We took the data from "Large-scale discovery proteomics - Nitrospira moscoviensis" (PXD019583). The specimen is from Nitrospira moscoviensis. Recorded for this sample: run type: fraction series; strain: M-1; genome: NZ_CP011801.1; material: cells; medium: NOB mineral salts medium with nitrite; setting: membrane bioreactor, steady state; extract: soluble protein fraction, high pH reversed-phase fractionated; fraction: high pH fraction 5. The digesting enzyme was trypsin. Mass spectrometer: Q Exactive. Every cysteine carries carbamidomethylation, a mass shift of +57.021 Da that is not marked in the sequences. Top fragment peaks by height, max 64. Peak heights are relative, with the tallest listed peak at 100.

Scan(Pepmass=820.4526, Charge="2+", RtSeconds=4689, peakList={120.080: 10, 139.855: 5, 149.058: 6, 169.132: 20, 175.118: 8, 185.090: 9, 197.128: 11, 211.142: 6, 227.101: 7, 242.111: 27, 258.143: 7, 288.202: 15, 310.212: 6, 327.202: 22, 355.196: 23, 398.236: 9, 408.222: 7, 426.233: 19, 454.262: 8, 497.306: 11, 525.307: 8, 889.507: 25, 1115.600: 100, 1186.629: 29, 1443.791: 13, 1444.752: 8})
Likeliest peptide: VPSGLAPEPLVYELR, probability 90%
PTMs: none
Molecular formula: C76H122N18O22
Calculated mass: 1638.8981 Da
Precursor mass error: -4.5 ppm
Cleavages seen: 6 of 14
Measured neutral mass: 1638.891 Da
Explained peaks:
169.132 → a2
175.118 → y1
185.090 → internal PS
197.128 → b2
211.142 → internal PL
227.101 → internal PE
242.111 → internal PSG
258.143 → internal SGL
288.202 → y2
310.212 → internal PLV
355.196 → internal PSGL
426.233 → internal PSGLA
454.262 → b5
497.306 → a6
525.307 → b6
889.507 → y7
1115.600 → y9
1186.629 → y10
1443.791 → y13